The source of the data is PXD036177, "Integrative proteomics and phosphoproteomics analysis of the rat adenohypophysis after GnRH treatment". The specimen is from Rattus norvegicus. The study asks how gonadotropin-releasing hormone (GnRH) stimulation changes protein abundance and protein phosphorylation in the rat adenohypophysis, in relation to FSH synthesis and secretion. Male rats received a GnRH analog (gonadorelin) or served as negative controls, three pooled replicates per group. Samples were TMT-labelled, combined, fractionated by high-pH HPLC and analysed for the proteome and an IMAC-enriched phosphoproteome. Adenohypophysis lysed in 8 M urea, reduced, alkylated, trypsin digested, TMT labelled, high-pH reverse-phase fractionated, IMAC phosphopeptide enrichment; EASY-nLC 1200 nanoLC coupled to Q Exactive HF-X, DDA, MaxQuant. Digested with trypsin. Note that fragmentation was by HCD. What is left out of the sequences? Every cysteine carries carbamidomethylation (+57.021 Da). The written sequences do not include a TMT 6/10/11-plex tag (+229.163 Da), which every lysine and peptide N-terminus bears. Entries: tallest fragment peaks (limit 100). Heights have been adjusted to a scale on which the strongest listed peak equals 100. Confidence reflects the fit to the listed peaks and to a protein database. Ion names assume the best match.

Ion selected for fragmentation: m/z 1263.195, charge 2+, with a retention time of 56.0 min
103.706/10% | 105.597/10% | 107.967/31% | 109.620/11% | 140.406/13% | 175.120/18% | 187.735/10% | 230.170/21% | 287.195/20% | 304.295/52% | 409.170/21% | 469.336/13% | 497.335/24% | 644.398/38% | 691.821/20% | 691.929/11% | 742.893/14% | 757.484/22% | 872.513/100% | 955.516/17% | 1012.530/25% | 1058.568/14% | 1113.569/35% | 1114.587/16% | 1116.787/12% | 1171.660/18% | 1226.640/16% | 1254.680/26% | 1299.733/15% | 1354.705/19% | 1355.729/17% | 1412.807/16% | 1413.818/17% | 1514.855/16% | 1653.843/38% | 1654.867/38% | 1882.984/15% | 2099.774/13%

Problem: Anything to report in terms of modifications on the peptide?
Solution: The answer is no.

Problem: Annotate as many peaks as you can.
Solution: 175.12 (y1+); 1012.53 (y9+); 1113.57 (y10+); 1226.64 (y11+); 1354.71 (y12+); 1653.84 (y14+); 287.20 (b1+); 497.34 (b3+); 644.40 (b4+); 757.48 (b5+); 872.51 (b6+); 1058.57 (b7+); 1171.66 (b8+); 1299.73 (b9+); 1412.81 (b10+); 469.34 (a3+); 1254.68 (precursor-NH3++); 230.17 (tag ion); 1413.82 (b10+ M+1)

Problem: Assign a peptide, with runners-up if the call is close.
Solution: GPLFIDWIQLTGPQNEVVNR [almost certain, 99%]

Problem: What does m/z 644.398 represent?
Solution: The signal at m/z 644.398 is annotated b4+: the first 4 residues (GPLF), charge 1+.

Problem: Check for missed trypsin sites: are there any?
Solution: The peptide contains none.

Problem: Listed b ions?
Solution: b1, b3, b4, b5, b6, b7, b8, b9 and b10.

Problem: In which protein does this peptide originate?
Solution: Coxsackie virus and adenovirus receptor-like 1 (Cxadrl1, G3V9H2), residues 301 to 320.